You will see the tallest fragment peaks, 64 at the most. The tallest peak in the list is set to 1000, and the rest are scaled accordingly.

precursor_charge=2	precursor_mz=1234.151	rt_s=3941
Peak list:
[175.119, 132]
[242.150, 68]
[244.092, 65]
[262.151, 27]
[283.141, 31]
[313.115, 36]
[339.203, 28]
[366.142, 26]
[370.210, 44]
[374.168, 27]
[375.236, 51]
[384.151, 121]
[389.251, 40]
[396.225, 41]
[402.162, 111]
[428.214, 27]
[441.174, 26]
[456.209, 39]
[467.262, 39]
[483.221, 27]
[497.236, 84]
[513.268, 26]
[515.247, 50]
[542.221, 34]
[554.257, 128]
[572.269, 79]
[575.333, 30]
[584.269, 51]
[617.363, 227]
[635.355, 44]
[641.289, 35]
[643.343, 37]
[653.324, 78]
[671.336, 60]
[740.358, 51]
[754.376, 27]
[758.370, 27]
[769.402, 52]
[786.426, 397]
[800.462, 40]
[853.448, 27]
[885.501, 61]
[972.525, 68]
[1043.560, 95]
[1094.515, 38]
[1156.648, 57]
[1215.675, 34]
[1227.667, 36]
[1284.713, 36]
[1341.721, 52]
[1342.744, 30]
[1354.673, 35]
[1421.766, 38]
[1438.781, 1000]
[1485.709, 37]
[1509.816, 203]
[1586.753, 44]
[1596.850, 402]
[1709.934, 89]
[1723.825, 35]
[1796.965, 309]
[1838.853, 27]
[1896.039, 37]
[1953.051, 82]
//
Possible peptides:
#1 SADGALGVSISAPGGAIASVPNWTLR | 0.99
Formula: C108H175N31O35
Theoretical neutral mass: 2466.2867 Da
Intensity explained: 80%
Source protein: Tripeptidyl-peptidase 2 (TPP2, P29144)
Neutral mass: 2466.287 Da
Order taken from the database: S1-A5, G15-A16, P21-N22, T24-L25
Ions assigned:
1438.781 → y14
1596.850 → y16
786.426 → y6
1796.965 → y18
1509.816 → y15
175.119 → y1
554.257 → b7-H2O
384.151 → b5-H2O
402.162 → b5
1043.560 → y9
1709.934 → y17
497.236 → b6-H2O
1953.051 → y20
572.269 → b7
653.324 → b8-H2O
972.525 → y8
242.150 → int GAL
244.092 → int ADG
885.501 → y7
671.336 → b8
1156.648 → y10
769.402 → y6-NH3
1341.721 → y13
740.358 → b9-H2O
515.247 → b6
396.225 → int PGGAI
389.251 → y3
467.262 → int PGGAIA
1421.766 → y14-NH3
1896.039 → y19
643.343 → a8
1284.713 → y12
313.115 → b4-H2O
283.141 → int APGG
575.333 → y4
758.370 → b9
374.168 → a5
853.448 → b10-H2O

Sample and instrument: The sample material stems from Homo sapiens. Sample conditions: clinical group: histologically normal; time: adult; material: CD4+ T cells; extract: basic reversed-phase peptide fractionation; method: basic reversed-phase fractionation, LTQ Orbitrap Elite; fraction: 01. The method of fragmentation was HCD.